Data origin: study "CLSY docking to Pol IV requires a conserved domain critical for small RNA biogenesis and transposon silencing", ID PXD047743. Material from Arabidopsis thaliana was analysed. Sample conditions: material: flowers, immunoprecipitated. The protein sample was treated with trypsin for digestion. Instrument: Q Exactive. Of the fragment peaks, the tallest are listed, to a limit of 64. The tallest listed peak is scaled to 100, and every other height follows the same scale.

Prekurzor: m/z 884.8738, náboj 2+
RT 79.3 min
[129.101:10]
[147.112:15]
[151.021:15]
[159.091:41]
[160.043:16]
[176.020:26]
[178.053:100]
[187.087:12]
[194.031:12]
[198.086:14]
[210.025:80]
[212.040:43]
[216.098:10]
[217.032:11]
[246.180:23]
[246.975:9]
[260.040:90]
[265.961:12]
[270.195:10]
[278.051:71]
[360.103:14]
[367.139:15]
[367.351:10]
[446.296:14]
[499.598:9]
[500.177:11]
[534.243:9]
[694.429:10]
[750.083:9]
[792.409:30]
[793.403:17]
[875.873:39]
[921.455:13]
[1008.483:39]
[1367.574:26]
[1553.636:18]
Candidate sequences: {"QSWDDESEGSSDSIVK": "90%"}
PTMs: none; Formula: C72H109N19O33; Calculated mass: 1767.7435 Da; Precursor mass error: -5.9 ppm; Intensity explained: 35%; Measured neutral mass: 1767.733 Da; Stretches of unproven order: Q1-S2, D4-E6, G9-D12, S13-I14
What each peak is:
[129.101:10] "y1-H2O"
[147.112:15] "y1"
[151.021:15] "?"
[159.091:41] "imm. W"
[160.043:16] "?"
[176.020:26] "?"
[178.053:100] "?"
[187.087:12] "?"
[194.031:12] "?"
[198.086:14] "b2-H2O"
[210.025:80] "?"
[212.040:43] "?"
[216.098:10] "b2"
[217.032:11] "?"
[246.180:23] "y2"
[246.975:9] "?"
[260.040:90] "?"
[265.961:12] "?"
[270.195:10] "?"
[278.051:71] "?"
[360.103:14] "internal-DDE"
[367.139:15] "?"
[367.351:10] "?"
[446.296:14] "y4"
[499.598:9] "?"
[500.177:11] "b4-NH3"
[534.243:9] "?"
[694.429:10] "?"
[750.083:9] "?"
[792.409:30] "y8"
[793.403:17] "?"
[875.873:39] "prec-H2O^2+"
[921.455:13] "y9"
[1008.483:39] "y10"
[1367.574:26] "y13"
[1553.636:18] "y14"